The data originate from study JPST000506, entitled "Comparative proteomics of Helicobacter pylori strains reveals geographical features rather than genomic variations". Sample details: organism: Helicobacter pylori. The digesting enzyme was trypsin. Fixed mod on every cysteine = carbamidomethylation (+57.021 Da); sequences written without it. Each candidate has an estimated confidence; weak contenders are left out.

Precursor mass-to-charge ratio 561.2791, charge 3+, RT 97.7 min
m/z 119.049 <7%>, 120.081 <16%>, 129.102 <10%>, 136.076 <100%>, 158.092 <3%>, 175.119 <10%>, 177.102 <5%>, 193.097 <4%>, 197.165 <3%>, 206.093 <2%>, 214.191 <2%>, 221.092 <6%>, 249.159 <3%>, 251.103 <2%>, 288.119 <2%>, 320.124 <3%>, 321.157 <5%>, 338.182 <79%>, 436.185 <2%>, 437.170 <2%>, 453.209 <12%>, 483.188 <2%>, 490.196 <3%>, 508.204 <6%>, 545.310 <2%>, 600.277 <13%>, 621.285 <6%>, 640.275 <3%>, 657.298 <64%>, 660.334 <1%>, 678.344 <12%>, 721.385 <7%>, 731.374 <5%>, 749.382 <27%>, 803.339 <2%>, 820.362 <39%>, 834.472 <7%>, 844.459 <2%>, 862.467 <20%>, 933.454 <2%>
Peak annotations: 175.119: y1; 338.182: y2; 453.209: y3; 600.277: y4; 657.298: y5; 820.362: y6; 933.454: y7; 678.344: b6; 749.382: b7; 862.467: b8; 158.092: y1-NH3; 321.157: y2-NH3; 436.185: y3-NH3; 640.275: y5-NH3; 803.339: y6-NH3; 545.310: b5-H2O; 660.334: b6-H2O; 731.374: b7-H2O; 844.459: b8-H2O; 214.191: a2; 721.385: a7; 834.472: a8; 193.097: GY-CO internal; 221.092: GY internal; 288.119: TDA internal; 320.124: GFD internal; 437.170: GYTD internal; 483.188: YGFD internal; 120.081: Imm-F; 136.076: Imm-Y
Interpretation: KIGYTDALYGFDYR
Certainty: confident, 99%
Could also be: none in contention
Modified residues: none
Chemical formula: C79H112N18O23
Calculated monoisotopic mass: 1680.8148 Da
Precursor error: +0.4 ppm
Share of listed intensity explained: 90%
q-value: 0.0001
Protein: S-adenosylmethionine synthase (metK, P56460)
Protein's organism: Helicobacter pylori
Observed mass: 1680.815 Da
Stretches of unproven order: K1-D6